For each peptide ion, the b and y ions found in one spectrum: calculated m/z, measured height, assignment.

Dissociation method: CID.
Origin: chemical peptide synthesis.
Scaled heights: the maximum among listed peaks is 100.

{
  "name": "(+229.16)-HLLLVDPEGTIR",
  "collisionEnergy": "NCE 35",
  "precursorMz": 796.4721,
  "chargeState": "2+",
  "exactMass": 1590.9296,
  "peaks": {"367.229": [6, "b1"], "446.272": [7, "y4"], "480.313": [8, "b2"], "593.397": [10, "b3"], "672.367": [100, "y6"], "706.481": [11, "b4"], "787.394": [8, "y7"], "805.550": [5, "b5"], "886.463": [4, "y8"], "920.577": [81, "b6"], "999.547": [6, "y9"], "1112.631": [6, "y10"], "1146.672": [3, "b8"], "1225.715": [5, "y11"]}
}

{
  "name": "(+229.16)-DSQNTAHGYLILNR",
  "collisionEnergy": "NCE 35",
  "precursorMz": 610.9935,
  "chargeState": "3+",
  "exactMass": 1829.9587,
  "peaks": {"175.119": [3, "y1"], "289.162": [4, "y2"], "345.197": [32, "b1"], "396.242": [3, "y6++"], "402.246": [11, "y3"], "424.753": [2, "y7++"], "432.229": [6, "b2"], "492.241": [36, "b7++"], "493.283": [84, "y8++"], "515.330": [25, "y4"], "520.752": [51, "b8++"], "528.801": [7, "y9++"], "560.288": [16, "b3"], "579.325": [49, "y10++"], "602.283": [31, "b9++"], "628.414": [25, "y5"], "636.346": [12, "y11++"], "658.825": [38, "b10++"], "674.331": [14, "b4"], "700.376": [5, "y12++"], "715.367": [27, "b11++"], "743.892": [30, "y13++"], "771.909": [18, "b12++"], "775.378": [24, "b5"], "791.477": [37, "y6"], "828.931": [36, "b13++"], "846.415": [73, "b6"], "848.499": [100, "y7"], "983.474": [2, "b7"], "985.558": [28, "y8"], "1056.595": [5, "y9"]}
}

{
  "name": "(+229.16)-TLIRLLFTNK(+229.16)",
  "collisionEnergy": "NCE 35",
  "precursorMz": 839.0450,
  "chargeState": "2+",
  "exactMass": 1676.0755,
  "peaks": {"331.218": [22, "b1"], "376.276": [81, "y1"], "413.789": [6, "b5++"], "444.302": [28, "b2"], "470.331": [6, "b6++"], "490.319": [31, "y2"], "543.865": [6, "b7++"], "557.386": [25, "b3"], "560.856": [8, "y7++"], "591.366": [42, "y3"], "594.389": [14, "b8++"], "617.398": [8, "y8++"], "651.411": [17, "b9++"], "673.940": [33, "y9++"], "713.487": [44, "b4"], "738.435": [100, "y4"], "826.571": [11, "b5"], "851.519": [39, "y5"], "939.655": [28, "b6"], "964.603": [61, "y6"], "1086.724": [22, "b7"], "1120.704": [11, "y7"], "1187.771": [17, "b8"], "1233.788": [14, "y8"], "1301.814": [50, "b9"], "1346.872": [11, "y9"]}
}

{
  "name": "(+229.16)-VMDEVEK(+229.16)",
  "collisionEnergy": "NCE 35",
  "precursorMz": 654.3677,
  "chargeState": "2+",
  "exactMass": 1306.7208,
  "peaks": {"329.239": [23, "b1"], "376.276": [30, "y1"], "460.279": [13, "b2"], "505.318": [19, "y2"], "575.306": [100, "b3"], "604.387": [22, "y3"], "704.349": [21, "b4"], "733.429": [78, "y4"], "803.417": [13, "b5"], "848.456": [20, "y5"], "932.460": [25, "b6"], "979.497": [49, "y6"]}
}

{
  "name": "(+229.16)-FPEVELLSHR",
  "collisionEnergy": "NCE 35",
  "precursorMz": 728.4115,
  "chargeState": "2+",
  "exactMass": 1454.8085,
  "peaks": {"312.178": [2, "y2"], "377.239": [39, "b1"], "377.714": [5, "y6++"], "399.210": [3, "y3"], "512.294": [2, "y4"], "540.296": [3, "y9++"], "603.334": [13, "b3"], "625.378": [21, "y5"], "641.356": [1, "b9++"], "702.402": [5, "b4"], "754.421": [5, "y6"], "831.445": [18, "b5"], "853.489": [15, "y7"], "944.529": [9, "b6"], "982.532": [2, "y8"], "1057.613": [10, "b7"], "1079.584": [100, "y9"], "1144.645": [9, "b8"], "1281.704": [6, "b9"]}
}

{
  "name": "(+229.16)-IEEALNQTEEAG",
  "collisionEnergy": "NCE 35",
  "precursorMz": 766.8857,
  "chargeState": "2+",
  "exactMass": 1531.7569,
  "peaks": {"276.119": [8, "y3"], "343.254": [8, "b1"], "405.162": [4, "y4"], "472.297": [8, "b2"], "506.209": [12, "y5"], "601.339": [19, "b3"], "634.268": [8, "y6"], "672.377": [27, "b4"], "748.311": [35, "y7"], "785.461": [100, "b5"], "861.395": [8, "y8"], "899.504": [31, "b6"], "932.432": [8, "y9"], "1027.562": [73, "b7"], "1128.610": [50, "b8"], "1190.517": [4, "y11"], "1257.652": [38, "b9"]}
}

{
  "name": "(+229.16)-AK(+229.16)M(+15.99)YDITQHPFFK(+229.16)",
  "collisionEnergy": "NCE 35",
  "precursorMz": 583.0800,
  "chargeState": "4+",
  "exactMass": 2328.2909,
  "peaks": {"376.276": [4, "y1"], "384.236": [30, "y4++"], "452.766": [2, "y5++"], "516.795": [1, "y6++"], "521.618": [14, "b9+++"], "523.344": [18, "y2"], "542.299": [8, "b5++"], "553.969": [2, "b10+++"], "567.319": [100, "y7++"], "598.841": [1, "b6++"], "602.992": [4, "b11+++"], "623.861": [4, "y8++"], "649.365": [2, "b7++"], "652.015": [2, "b12+++"], "670.413": [6, "y3"], "681.374": [7, "y9++"], "713.394": [24, "b8++"], "767.465": [21, "y4"], "781.924": [31, "b9++"]}
}

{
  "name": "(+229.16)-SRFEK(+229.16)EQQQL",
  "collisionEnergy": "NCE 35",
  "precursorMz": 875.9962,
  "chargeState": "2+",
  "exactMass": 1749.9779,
  "peaks": {"473.303": [4, "b2"], "553.840": [8, "b5++"], "618.361": [21, "b6++"], "620.372": [4, "b3"], "682.390": [15, "b7++"], "717.899": [3, "y9++"], "746.420": [53, "b8++"], "749.414": [20, "b4"], "810.449": [100, "b9++"], "1002.578": [22, "y6"], "1106.672": [3, "b5"], "1131.621": [3, "y7"], "1235.715": [9, "b6"], "1278.689": [6, "y8"], "1363.773": [4, "b7"], "1434.790": [1, "y9"], "1491.832": [3, "b8"]}
}

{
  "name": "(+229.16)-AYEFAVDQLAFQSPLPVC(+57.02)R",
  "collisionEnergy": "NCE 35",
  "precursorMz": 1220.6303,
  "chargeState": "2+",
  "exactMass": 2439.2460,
  "peaks": {"464.271": [6, "b2"], "531.271": [16, "y4"], "593.313": [28, "b3"], "644.355": [2, "y5"], "708.377": [1, "y12++"], "740.382": [21, "b4"], "741.408": [24, "y6"], "811.419": [44, "b5"], "815.424": [1, "y14++"], "828.440": [34, "y7"], "910.487": [35, "b6"], "924.477": [2, "y16++"], "956.498": [16, "y8"], "1025.514": [100, "b7"], "1103.567": [32, "y9"], "1153.573": [26, "b8"], "1174.604": [47, "y10"], "1266.657": [21, "b9"], "1287.688": [15, "y11"], "1337.694": [34, "b10"], "1415.746": [66, "y12"], "1484.762": [19, "b11"], "1530.773": [39, "y13"], "1612.821": [28, "b12"], "1629.842": [17, "y14"], "1699.853": [15, "b13"], "1700.879": [26, "y15"], "1847.947": [16, "y16"], "1909.990": [14, "b15"], "1976.990": [7, "y17"]}
}

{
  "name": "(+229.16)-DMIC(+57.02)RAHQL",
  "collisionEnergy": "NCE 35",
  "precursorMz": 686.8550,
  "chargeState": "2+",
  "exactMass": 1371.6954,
  "peaks": {"260.160": [2, "y2"], "345.197": [26, "b1"], "397.219": [6, "y3"], "453.230": [6, "b5++"], "468.257": [5, "y4"], "476.238": [12, "b2"], "488.749": [5, "b6++"], "514.760": [2, "y8++"], "557.278": [36, "b7++"], "589.322": [12, "b3"], "621.308": [100, "b8++"], "624.358": [7, "y5"], "749.352": [6, "b4"], "784.388": [13, "y6"], "897.472": [12, "y7"], "905.453": [9, "b5"], "976.491": [7, "b6"], "1028.513": [31, "y8"], "1113.549": [10, "b7"]}
}

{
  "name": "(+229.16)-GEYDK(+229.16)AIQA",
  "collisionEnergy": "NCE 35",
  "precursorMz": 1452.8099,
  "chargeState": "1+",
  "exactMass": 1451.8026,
  "peaks": {"416.234": [1, "b2"], "579.298": [3, "b3"], "694.325": [37, "b4"], "759.493": [41, "y5"], "874.520": [4, "y6"], "1037.583": [13, "y7"], "1051.582": [50, "b5"], "1122.620": [89, "b6"], "1166.625": [4, "y8"], "1235.704": [100, "b7"], "1363.762": [97, "b8"]}
}

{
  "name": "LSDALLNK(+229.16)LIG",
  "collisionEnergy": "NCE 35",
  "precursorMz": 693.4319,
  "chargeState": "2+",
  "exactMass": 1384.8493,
  "peaks": {"302.207": [2, "y3"], "387.187": [4, "b4"], "500.271": [12, "b5"], "542.832": [49, "b8++"], "599.374": [100, "b9++"], "613.356": [12, "b6"], "636.890": [4, "y10++"], "655.916": [78, "b10++"], "659.465": [12, "y4"], "727.398": [4, "b7"], "773.508": [22, "y5"], "886.592": [18, "y6"], "999.676": [4, "y7"], "1084.656": [12, "b8"], "1197.740": [2, "b9"]}
}

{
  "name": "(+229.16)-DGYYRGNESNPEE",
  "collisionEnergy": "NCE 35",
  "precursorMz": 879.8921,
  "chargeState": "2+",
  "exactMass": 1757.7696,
  "peaks": {"345.197": [25, "b1"], "374.156": [16, "y3"], "402.219": [3, "b2"], "471.238": [1, "b6++"], "488.199": [2, "y4"], "528.259": [6, "b7++"], "565.282": [7, "b3"], "575.231": [2, "y5"], "592.780": [23, "b8++"], "636.296": [9, "b9++"], "679.286": [12, "y11++"], "693.318": [100, "b10++"], "728.345": [9, "b4"], "741.844": [21, "b11++"], "806.365": [91, "b12++"], "884.446": [1, "b5"], "941.468": [2, "b6"], "1031.439": [4, "y9"], "1055.511": [3, "b7"], "1184.553": [10, "b8"], "1194.502": [7, "y10"], "1271.585": [5, "b9"], "1357.566": [7, "y11"], "1385.628": [34, "b10"], "1414.587": [62, "y12"]}
}